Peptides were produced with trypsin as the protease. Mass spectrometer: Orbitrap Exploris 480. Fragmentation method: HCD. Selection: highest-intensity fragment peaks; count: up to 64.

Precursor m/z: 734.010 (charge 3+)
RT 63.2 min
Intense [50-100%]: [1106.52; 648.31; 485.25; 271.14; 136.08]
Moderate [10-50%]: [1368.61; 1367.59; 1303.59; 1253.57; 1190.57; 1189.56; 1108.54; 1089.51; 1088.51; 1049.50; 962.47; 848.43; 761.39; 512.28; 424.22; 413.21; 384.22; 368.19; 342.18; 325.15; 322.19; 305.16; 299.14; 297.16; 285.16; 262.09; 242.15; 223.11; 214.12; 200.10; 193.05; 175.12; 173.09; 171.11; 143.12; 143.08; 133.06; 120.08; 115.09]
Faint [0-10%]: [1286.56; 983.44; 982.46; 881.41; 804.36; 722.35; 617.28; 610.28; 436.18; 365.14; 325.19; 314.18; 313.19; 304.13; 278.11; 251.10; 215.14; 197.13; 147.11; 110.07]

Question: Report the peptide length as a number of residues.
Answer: Residue count: 20.

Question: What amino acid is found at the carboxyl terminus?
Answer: R, arginine.

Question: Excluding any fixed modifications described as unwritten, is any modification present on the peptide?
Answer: Yes, this peptide carries oxidation on M11.

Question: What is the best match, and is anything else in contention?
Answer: AAQAAVASYNM[Oxidation]GSNSIYYFR [secure]

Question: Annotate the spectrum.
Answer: 115.09 (a2+); 120.08 (Imm-F); 136.08 (Imm-Y); 143.08 (b2+); 143.12 (int AV-CO); 171.11 (int AV); 175.12 (y1+); 200.10 (int AQ); 223.11 (int SY-CO); 242.15 (int AAV); 251.10 (int SY); 262.09 (int NM[Oxidation]); 271.14 (b3+); 278.11 (int YN); 305.16 (y2-NH3+); 313.19 (int AAVA); 314.18 (a4+); 322.19 (y2+); 325.15 (b4-NH3+); 342.18 (b4+); 365.14 (int SYN); 413.21 (b5+); 436.18 (int ASYN); 485.25 (y3+); 512.28 (b6+); 648.31 (y4+); 761.39 (y5+); 848.43 (y6+); 962.47 (y7+); 1049.50 (y8+); 1088.51 (y9-H2O+); 1106.52 (y9+); 1189.56 (y10-CH4SO+); 1190.57 (y10-CH4SO+ iso1); 1253.57 (y10+); 1367.59 (y11+)

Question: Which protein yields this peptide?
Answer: Cystatin-M (CST6, Q15828), residues 51 to 70.

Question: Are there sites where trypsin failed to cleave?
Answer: There are none.

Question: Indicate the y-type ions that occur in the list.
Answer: y1, y2, y3, y4, y5, y6, y7, y8, y9, y10 and y11.